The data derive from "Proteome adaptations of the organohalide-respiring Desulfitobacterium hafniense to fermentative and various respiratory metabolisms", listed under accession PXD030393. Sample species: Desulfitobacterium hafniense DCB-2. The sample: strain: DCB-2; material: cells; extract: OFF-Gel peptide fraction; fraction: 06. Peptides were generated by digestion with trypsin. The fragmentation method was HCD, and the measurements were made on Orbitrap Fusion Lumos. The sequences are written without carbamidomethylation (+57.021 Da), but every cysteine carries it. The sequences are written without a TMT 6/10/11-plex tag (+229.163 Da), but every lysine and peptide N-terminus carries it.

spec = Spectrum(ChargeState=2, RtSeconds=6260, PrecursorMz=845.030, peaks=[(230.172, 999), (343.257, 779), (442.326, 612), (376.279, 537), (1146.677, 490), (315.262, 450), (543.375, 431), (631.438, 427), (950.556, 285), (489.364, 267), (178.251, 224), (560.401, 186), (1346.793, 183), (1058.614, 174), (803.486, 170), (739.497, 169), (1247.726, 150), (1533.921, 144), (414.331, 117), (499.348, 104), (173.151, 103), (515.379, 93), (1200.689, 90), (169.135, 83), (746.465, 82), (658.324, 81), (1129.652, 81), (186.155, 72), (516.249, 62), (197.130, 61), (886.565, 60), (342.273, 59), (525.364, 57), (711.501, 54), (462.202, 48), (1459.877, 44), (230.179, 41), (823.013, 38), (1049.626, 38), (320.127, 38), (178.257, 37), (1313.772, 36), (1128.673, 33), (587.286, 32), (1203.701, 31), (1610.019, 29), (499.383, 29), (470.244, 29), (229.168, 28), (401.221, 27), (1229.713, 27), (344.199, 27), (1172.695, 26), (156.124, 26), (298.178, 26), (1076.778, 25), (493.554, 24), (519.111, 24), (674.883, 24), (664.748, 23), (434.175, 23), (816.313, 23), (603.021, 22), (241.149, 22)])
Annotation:
internal PV-CO	169.14
internal PV	197.13
intact tag	230.17
internal VTP	298.18
a1	315.26
internal FGD	320.13
b1	343.26
internal PVF	344.20
y1	376.28
internal PVFG	401.22
a2	414.33
b2	442.33
y2	489.36
a3	515.38
internal PVFGD	516.25
b3-H2O	525.36
b3	543.38
y3	560.40
internal PVFGDA	587.29
y4	631.44
a5	711.50
b5	739.50
y5	746.47
y6	803.49
b6	886.57
y7	950.56
y8	1049.63
b8	1058.61
y9-H2O	1128.67
b9	1129.65
y9	1146.68
a10	1172.70
b10	1200.69
y10-H2O	1229.71
y10	1247.73
b11	1313.77
y11	1346.79
Candidate peptides:
1) IVTPVFGDAAIK (secure, 99%)
PTMs: only the fixed ones | Formula: C74[13C]8H135N15[15N]2O20 | Neutral mass: 1688.045 Da | Order not shown by the fragments: none